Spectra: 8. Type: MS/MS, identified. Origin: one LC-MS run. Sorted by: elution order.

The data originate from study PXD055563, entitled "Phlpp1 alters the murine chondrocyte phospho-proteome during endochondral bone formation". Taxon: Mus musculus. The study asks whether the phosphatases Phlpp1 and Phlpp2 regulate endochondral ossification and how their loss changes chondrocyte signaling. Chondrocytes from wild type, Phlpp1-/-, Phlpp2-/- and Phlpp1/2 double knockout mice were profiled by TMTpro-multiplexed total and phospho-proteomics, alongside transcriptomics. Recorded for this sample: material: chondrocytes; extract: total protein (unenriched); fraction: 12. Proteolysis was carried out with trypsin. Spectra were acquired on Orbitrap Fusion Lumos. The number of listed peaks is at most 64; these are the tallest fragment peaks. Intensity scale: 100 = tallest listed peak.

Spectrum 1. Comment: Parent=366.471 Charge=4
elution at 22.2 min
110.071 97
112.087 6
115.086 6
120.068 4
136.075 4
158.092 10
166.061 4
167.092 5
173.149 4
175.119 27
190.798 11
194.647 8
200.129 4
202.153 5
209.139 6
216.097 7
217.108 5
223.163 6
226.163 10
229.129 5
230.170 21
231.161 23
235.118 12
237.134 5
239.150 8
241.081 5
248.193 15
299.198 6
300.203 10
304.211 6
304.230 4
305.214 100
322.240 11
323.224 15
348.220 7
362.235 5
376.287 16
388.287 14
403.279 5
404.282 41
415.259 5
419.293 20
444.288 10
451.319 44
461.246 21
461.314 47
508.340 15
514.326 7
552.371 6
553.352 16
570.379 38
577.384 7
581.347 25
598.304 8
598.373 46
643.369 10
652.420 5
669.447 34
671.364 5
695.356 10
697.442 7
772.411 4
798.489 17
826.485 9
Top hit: [+304.2071]-RHVEEGK[+304.2071]
Est. probability: 98%
Matched intensity: 54% | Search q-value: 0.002 | From protein: Sorting nexin-18 (Snx18, Q91ZR2)
Fragment ions:
110.071 97 [imm(H)]
112.087 6 [imm(R-NH3)]
115.086 6 [?]
120.068 4 [?]
136.075 4 [?]
158.092 10 [?]
166.061 4 [?]
167.092 5 [?]
173.149 4 [?]
175.119 27 [?]
190.798 11 [?]
194.647 8 [?]
200.129 4 [b2+++]
202.153 5 [?]
209.139 6 [internal-HV-CO]
216.097 7 [?]
217.108 5 [?]
223.163 6 [?]
226.163 10 [y1++]
229.129 5 [?]
230.170 21 [?]
231.161 23 [b1++]
235.118 12 [?]
237.134 5 [internal-HV]
239.150 8 [?]
241.081 5 [?]
248.193 15 [?]
299.198 6 [?]
300.203 10 [?]
304.211 6 [?]
304.230 4 [?]
305.214 100 [cleaved tag]
322.240 11 [?]
323.224 15 [?]
348.220 7 [?]
362.235 5 [?]
376.287 16 [?]
388.287 14 [?]
403.279 5 [?]
404.282 41 [?]
415.259 5 [?]
419.293 20 [?]
444.288 10 [?]
451.319 44 [y1+]
461.246 21 [?]
461.314 47 [b1+]
508.340 15 [y2+]
514.326 7 [?]
552.371 6 [?]
553.352 16 [?]
570.379 38 [a2+]
577.384 7 [?]
581.347 25 [b2-NH3+]
598.304 8 [?]
598.373 46 [b2+]
643.369 10 [?]
652.420 5 [?]
669.447 34 [a3+]
671.364 5 [?]
695.356 10 [?]
697.442 7 [b3+]
772.411 4 [?]
798.489 17 [a4+]
826.485 9 [b4+]

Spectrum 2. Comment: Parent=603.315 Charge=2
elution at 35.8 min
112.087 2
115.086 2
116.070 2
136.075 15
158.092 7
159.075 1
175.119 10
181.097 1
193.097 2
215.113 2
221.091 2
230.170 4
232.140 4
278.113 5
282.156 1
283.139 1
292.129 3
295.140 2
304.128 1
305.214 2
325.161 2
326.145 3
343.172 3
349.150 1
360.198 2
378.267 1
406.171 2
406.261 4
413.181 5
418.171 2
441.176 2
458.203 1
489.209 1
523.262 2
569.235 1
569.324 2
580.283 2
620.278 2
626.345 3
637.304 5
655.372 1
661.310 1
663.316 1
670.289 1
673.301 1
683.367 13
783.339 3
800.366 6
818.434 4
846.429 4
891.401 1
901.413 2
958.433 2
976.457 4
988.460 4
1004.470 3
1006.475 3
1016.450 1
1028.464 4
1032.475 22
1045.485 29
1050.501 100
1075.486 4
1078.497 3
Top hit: [+304.2071]-TYGGYQGR
Est. probability: 99%
Matched intensity: 32% | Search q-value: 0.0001 | From protein: Hyaluronan and proteoglycan link protein 1 (Hapln1, Q9QUP5)
Fragment ions:
112.087 2 [imm(R-NH3)]
115.086 2 [?]
116.070 2 [?]
136.075 15 [imm(Y)]
158.092 7 [y1-NH3+]
159.075 1 [?]
175.119 10 [y1+]
181.097 1 [?]
193.097 2 [?]
215.113 2 [y2-NH3+]
221.091 2 [?]
230.170 4 [?]
232.140 4 [y2+]
278.113 5 [internal-YGG]
282.156 1 [?]
283.139 1 [?]
292.129 3 [?]
295.140 2 [?]
304.128 1 [?]
305.214 2 [cleaved tag]
325.161 2 [?]
326.145 3 [?]
343.172 3 [y3-NH3+]
349.150 1 [internal-GYQ]
360.198 2 [y3+]
378.267 1 [a1+]
406.171 2 [internal-GGYQ]
406.261 4 [b1+]
413.181 5 [?]
418.171 2 [?]
441.176 2 [internal-YGGY]
458.203 1 [?]
489.209 1 [?]
523.262 2 [y4+]
569.235 1 [?]
569.324 2 [b2+]
580.283 2 [y5+]
620.278 2 [y6-NH3+]
626.345 3 [b3+]
637.304 5 [y6+]
655.372 1 [a4+]
661.310 1 [?]
663.316 1 [?]
670.289 1 [?]
673.301 1 [?]
683.367 13 [b4+]
783.339 3 [y7-NH3+]
800.366 6 [y7+]
818.434 4 [a5+]
846.429 4 [b5+]
891.401 1 [?]
901.413 2 [?]
958.433 2 [?]
976.457 4 [?]
988.460 4 [?]
1004.470 3 [?]
1006.475 3 [?]
1016.450 1 [?]
1028.464 4 [?]
1032.475 22 [?]
1045.485 29 [?]
1050.501 100 [?]
1075.486 4 [?]
1078.497 3 [?]

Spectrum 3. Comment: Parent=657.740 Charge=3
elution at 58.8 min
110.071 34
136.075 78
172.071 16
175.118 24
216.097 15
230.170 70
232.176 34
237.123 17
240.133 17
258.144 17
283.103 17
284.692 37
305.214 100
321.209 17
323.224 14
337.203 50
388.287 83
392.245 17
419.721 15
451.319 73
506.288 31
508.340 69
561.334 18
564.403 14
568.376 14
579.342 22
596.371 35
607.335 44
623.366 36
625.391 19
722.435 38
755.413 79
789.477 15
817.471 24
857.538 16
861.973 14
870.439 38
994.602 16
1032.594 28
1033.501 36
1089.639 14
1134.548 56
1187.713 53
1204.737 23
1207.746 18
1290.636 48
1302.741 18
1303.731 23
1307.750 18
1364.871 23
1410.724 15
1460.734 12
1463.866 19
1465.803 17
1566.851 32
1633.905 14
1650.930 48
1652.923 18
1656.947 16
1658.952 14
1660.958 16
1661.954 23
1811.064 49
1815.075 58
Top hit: [+304.2071]-SNTPIK[+304.2071]VDGK[+304.2071]
Est. probability: 99%
Matched intensity: 27% | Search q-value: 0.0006
Fragment ions:
110.071 34 [?]
136.075 78 [?]
172.071 16 [?]
175.118 24 [?]
216.097 15 [?]
230.170 70 [?]
232.176 34 [?]
237.123 17 [?]
240.133 17 [?]
258.144 17 [?]
283.103 17 [?]
284.692 37 [?]
305.214 100 [cleaved tag]
321.209 17 [?]
323.224 14 [?]
337.203 50 [?]
388.287 83 [?]
392.245 17 [b1+]
419.721 15 [?]
451.319 73 [y1+]
506.288 31 [b2+]
508.340 69 [y2+]
561.334 18 [?]
564.403 14 [?]
568.376 14 [?]
579.342 22 [a3+]
596.371 35 [?]
607.335 44 [b3+]
623.366 36 [y3+]
625.391 19 [b6++]
722.435 38 [y4+]
755.413 79 [?]
789.477 15 [a5+]
817.471 24 [b5+]
857.538 16 [internal-PIK[+304.2071]VD]
861.973 14 [?]
870.439 38 [?]
994.602 16 [?]
1032.594 28 [?]
1033.501 36 [?]
1089.639 14 [?]
1134.548 56 [?]
1187.713 53 [?]
1204.737 23 [?]
1207.746 18 [?]
1290.636 48 [?]
1302.741 18 [?]
1303.731 23 [?]
1307.750 18 [?]
1364.871 23 [y7+]
1410.724 15 [?]
1460.734 12 [?]
1463.866 19 [b8+]
1465.803 17 [?]
1566.851 32 [?]
1633.905 14 [?]
1650.930 48 [?]
1652.923 18 [?]
1656.947 16 [?]
1658.952 14 [?]
1660.958 16 [?]
1661.954 23 [?]
1811.064 49 [?]
1815.075 58 [?]

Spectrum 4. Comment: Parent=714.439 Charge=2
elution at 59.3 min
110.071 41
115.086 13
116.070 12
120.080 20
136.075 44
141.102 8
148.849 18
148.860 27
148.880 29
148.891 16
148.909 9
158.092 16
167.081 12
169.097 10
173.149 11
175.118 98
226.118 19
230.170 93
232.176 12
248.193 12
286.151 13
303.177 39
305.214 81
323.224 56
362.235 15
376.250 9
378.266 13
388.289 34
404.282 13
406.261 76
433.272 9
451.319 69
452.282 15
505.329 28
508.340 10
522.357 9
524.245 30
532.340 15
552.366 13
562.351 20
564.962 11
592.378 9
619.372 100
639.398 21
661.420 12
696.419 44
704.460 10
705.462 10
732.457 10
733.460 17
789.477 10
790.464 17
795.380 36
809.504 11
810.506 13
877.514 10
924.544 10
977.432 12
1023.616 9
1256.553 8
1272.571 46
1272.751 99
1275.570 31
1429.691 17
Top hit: [+304.2071]-TVNIGSTK[+304.2071]
Est. probability: 99%
Matched intensity: 29% | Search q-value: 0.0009 | From protein: Semaphorin-7A (Sema7a, Q9QUR8)
Fragment ions:
110.071 41 [?]
115.086 13 [?]
116.070 12 [?]
120.080 20 [?]
136.075 44 [?]
141.102 8 [?]
148.849 18 [?]
148.860 27 [?]
148.880 29 [?]
148.891 16 [?]
148.909 9 [?]
158.092 16 [?]
167.081 12 [?]
169.097 10 [?]
173.149 11 [?]
175.118 98 [?]
226.118 19 [?]
230.170 93 [?]
232.176 12 [?]
248.193 12 [?]
286.151 13 [?]
303.177 39 [?]
305.214 81 [cleaved tag]
323.224 56 [?]
362.235 15 [?]
376.250 9 [?]
378.266 13 [a1+]
388.289 34 [?]
404.282 13 [?]
406.261 76 [b1+]
433.272 9 [?]
451.319 69 [y1+]
452.282 15 [?]
505.329 28 [b2+]
508.340 10 [?]
522.357 9 [?]
524.245 30 [?]
532.340 15 [?]
552.366 13 [y2+]
562.351 20 [?]
564.962 11 [?]
592.378 9 [?]
619.372 100 [b3+]
639.398 21 [y3+]
661.420 12 [?]
696.419 44 [y4+]
704.460 10 [a4+]
705.462 10 [?]
732.457 10 [b4+]
733.460 17 [?]
789.477 10 [b5+]
790.464 17 [?]
795.380 36 [?]
809.504 11 [y5+]
810.506 13 [?]
877.514 10 [?]
924.544 10 [?]
977.432 12 [?]
1023.616 9 [?]
1256.553 8 [?]
1272.571 46 [?]
1272.751 99 [?]
1275.570 31 [?]
1429.691 17 [?]

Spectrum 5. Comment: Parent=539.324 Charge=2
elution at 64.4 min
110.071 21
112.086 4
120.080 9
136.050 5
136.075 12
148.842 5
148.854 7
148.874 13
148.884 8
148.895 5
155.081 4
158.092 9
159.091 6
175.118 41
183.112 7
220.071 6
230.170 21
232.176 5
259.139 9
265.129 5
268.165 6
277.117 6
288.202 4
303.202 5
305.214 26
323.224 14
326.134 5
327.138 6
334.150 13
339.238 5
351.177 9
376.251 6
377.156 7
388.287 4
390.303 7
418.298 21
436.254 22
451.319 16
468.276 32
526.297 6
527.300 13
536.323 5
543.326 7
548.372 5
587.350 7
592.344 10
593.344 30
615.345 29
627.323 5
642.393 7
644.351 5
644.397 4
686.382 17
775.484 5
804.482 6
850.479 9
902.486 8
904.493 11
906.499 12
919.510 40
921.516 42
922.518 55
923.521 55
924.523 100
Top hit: [+304.2071]-MVGPLTR
Est. probability: 90%
Matched intensity: 16% | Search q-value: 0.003 | From protein: Ephrin type-A receptor 2 (Epha2, Q03145)
Fragment ions:
110.071 21 [?]
112.086 4 [imm(R-NH3)]
120.080 9 [?]
136.050 5 [?]
136.075 12 [?]
148.842 5 [?]
148.854 7 [?]
148.874 13 [?]
148.884 8 [?]
148.895 5 [?]
155.081 4 [?]
158.092 9 [y1-NH3+]
159.091 6 [?]
175.118 41 [y1+]
183.112 7 [?]
220.071 6 [?]
230.170 21 [?]
232.176 5 [?]
259.139 9 [y2-NH3+]
265.129 5 [?]
268.165 6 [?]
277.117 6 [?]
288.202 4 [?]
303.202 5 [?]
305.214 26 [cleaved tag]
323.224 14 [?]
326.134 5 [?]
327.138 6 [?]
334.150 13 [?]
339.238 5 [?]
351.177 9 [?]
376.251 6 [?]
377.156 7 [?]
388.287 4 [?]
390.303 7 [?]
418.298 21 [?]
436.254 22 [b1+]
451.319 16 [?]
468.276 32 [?]
526.297 6 [y5-NH3+]
527.300 13 [?]
536.323 5 [?]
543.326 7 [y5+]
548.372 5 [?]
587.350 7 [?]
592.344 10 [b3+]
593.344 30 [?]
615.345 29 [?]
627.323 5 [?]
642.393 7 [y6+]
644.351 5 [?]
644.397 4 [?]
686.382 17 [?]
775.484 5 [?]
804.482 6 [?]
850.479 9 [?]
902.486 8 [?]
904.493 11 [?]
906.499 12 [?]
919.510 40 [?]
921.516 42 [?]
922.518 55 [?]
923.521 55 [?]
924.523 100 [?]

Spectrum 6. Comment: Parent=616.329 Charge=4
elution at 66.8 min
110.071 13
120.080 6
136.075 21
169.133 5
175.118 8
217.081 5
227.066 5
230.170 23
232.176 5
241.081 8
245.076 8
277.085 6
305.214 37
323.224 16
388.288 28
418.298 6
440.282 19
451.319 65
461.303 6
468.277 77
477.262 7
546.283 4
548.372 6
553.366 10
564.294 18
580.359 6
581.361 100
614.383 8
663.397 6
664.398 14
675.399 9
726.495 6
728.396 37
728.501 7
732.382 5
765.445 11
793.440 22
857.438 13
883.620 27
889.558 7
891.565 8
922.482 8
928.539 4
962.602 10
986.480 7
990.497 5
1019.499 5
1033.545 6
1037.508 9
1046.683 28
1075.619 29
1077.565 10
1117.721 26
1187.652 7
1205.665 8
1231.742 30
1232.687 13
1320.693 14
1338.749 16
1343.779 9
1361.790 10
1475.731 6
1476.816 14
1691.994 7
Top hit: [+304.2071]-YLM[+15.9949]EEDEDAYK[+304.2071]K[+304.2071]
Est. probability: 99%
Matched intensity: 59% | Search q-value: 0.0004 | From protein: Large ribosomal subunit protein uL18 (Rpl5, P47962)
Fragment ions:
110.071 13 [?]
120.080 6 [?]
136.075 21 [imm(Y)]
169.133 5 [?]
175.118 8 [?]
217.081 5 [internal-ED-CO]
227.066 5 [internal-ED-H2O]
230.170 23 [?]
232.176 5 [?]
241.081 8 [?]
245.076 8 [internal-ED]
277.085 6 [internal-M[+15.9949]E]
305.214 37 [cleaved tag]
323.224 16 [?]
388.288 28 [?]
418.298 6 [?]
440.282 19 [a1+]
451.319 65 [y1+]
461.303 6 [?]
468.277 77 [b1+]
477.262 7 [?]
546.283 4 [?]
548.372 6 [?]
553.366 10 [a2+]
564.294 18 [?]
580.359 6 [?]
581.361 100 [b2+]
614.383 8 [?]
663.397 6 [?]
664.398 14 [b3-CH4SO+]
675.399 9 [?]
726.495 6 [?]
728.396 37 [b3+]
728.501 7 [?]
732.382 5 [?]
765.445 11 [?]
793.440 22 [b4-CH4SO+]
857.438 13 [b4+]
883.620 27 [y2+]
889.558 7 [?]
891.565 8 [?]
922.482 8 [b5-CH4SO+]
928.539 4 [?]
962.602 10 [?]
986.480 7 [b5+]
990.497 5 [?]
1019.499 5 [?]
1033.545 6 [?]
1037.508 9 [b6-CH4SO+]
1046.683 28 [y3+]
1075.619 29 [?]
1077.565 10 [?]
1117.721 26 [y4+]
1187.652 7 [?]
1205.665 8 [?]
1231.742 30 [?]
1232.687 13 [?]
1320.693 14 [?]
1338.749 16 [?]
1343.779 9 [y6-H2O+]
1361.790 10 [y6+]
1475.731 6 [?]
1476.816 14 [y7+]
1691.994 7 [?]

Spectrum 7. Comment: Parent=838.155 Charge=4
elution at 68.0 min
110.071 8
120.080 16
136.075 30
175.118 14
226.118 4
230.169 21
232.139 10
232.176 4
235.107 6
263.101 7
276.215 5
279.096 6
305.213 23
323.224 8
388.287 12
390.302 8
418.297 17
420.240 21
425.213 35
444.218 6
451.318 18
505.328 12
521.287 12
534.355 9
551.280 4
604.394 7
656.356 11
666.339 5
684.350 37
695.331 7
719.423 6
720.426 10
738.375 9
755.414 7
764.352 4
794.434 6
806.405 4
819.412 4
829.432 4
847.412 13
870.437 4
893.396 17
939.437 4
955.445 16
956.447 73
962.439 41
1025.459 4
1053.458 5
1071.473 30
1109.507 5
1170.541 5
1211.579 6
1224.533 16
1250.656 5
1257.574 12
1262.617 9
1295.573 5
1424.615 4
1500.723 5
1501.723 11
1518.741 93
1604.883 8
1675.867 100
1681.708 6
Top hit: [+304.2071]-DTYYDFDAEAADHK[+304.2071]QEEDM[+15.9949]K[+304.2071]
Est. probability: 99%
Matched intensity: 31% | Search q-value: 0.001
Fragment ions:
110.071 8 [imm(H)]
120.080 16 [imm(F)]
136.075 30 [imm(Y)]
175.118 14 [?]
226.118 4 [?]
230.169 21 [?]
232.139 10 [?]
232.176 4 [?]
235.107 6 [?]
263.101 7 [?]
276.215 5 [?]
279.096 6 [?]
305.213 23 [cleaved tag]
323.224 8 [?]
388.287 12 [?]
390.302 8 [?]
418.297 17 [?]
420.240 21 [b1+]
425.213 35 [?]
444.218 6 [?]
451.318 18 [y1+]
505.328 12 [?]
521.287 12 [b2+]
534.355 9 [y2-CH4SO+]
551.280 4 [?]
604.394 7 [?]
656.356 11 [a3+]
666.339 5 [b3-H2O+]
684.350 37 [b3+]
695.331 7 [?]
719.423 6 [?]
720.426 10 [?]
738.375 9 [?]
755.414 7 [?]
764.352 4 [?]
794.434 6 [?]
806.405 4 [?]
819.412 4 [a4+]
829.432 4 [?]
847.412 13 [b4+]
870.437 4 [?]
893.396 17 [?]
939.437 4 [?]
955.445 16 [?]
956.447 73 [?]
962.439 41 [b5+]
1025.459 4 [?]
1053.458 5 [?]
1071.473 30 [?]
1109.507 5 [b6+]
1170.541 5 [?]
1211.579 6 [?]
1224.533 16 [b7+]
1250.656 5 [?]
1257.574 12 [?]
1262.617 9 [?]
1295.573 5 [b8+]
1424.615 4 [b9+]
1500.723 5 [?]
1501.723 11 [?]
1518.741 93 [?]
1604.883 8 [y8-CH4SO+]
1675.867 100 [?]
1681.708 6 [b12+]

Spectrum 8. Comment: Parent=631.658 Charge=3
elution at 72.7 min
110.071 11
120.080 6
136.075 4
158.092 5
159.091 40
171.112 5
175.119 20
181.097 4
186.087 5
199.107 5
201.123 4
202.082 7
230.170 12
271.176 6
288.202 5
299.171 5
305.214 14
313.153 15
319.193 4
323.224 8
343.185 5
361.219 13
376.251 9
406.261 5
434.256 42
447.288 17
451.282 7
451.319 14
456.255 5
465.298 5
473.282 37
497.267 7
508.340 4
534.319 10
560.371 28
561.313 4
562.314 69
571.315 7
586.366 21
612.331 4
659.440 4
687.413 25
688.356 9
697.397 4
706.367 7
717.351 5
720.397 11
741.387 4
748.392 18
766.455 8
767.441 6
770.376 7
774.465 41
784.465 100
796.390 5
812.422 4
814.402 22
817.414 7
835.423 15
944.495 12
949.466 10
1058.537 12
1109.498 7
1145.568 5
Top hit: [+304.2071]-EQWSNC[+57.0215]PTIGQIR
Est. probability: 99%
Matched intensity: 65% | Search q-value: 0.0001 | From protein: Cathepsin B (Ctsb, P10605)
Fragment ions:
110.071 11 [?]
120.080 6 [?]
136.075 4 [?]
158.092 5 [y1-NH3+]
159.091 40 [imm(W)]
171.112 5 [internal-IG]
175.119 20 [y1+]
181.097 4 [internal-PT-H2O]
186.087 5 [internal-GQ]
199.107 5 [internal-PT]
201.123 4 [?]
202.082 7 [internal-SN]
230.170 12 [?]
271.176 6 [y2-NH3+]
288.202 5 [y2+]
299.171 5 [internal-IGQ]
305.214 14 [cleaved tag]
313.153 15 [?]
319.193 4 [?]
323.224 8 [?]
343.185 5 [?]
361.219 13 [?]
376.251 9 [?]
406.261 5 [a1+]
434.256 42 [b1+]
447.288 17 [?]
451.282 7 [?]
451.319 14 [?]
456.255 5 [y4-NH3+]
465.298 5 [?]
473.282 37 [y4+]
497.267 7 [internal-PTIGQ]
508.340 4 [?]
534.319 10 [a2+]
560.371 28 [?]
561.313 4 [?]
562.314 69 [b2+]
571.315 7 [?]
586.366 21 [y5+]
612.331 4 [?]
659.440 4 [?]
687.413 25 [y6+]
688.356 9 [?]
697.397 4 [?]
706.367 7 [?]
717.351 5 [?]
720.397 11 [a3+]
741.387 4 [?]
748.392 18 [b3+]
766.455 8 [y7-H2O+]
767.441 6 [y7-NH3+]
770.376 7 [?]
774.465 41 [?]
784.465 100 [y7+]
796.390 5 [?]
812.422 4 [?]
814.402 22 [?]
817.414 7 [b4-H2O+]
835.423 15 [b4+]
944.495 12 [y8+]
949.466 10 [b5+]
1058.537 12 [y9+]
1109.498 7 [b6+]
1145.568 5 [y10+]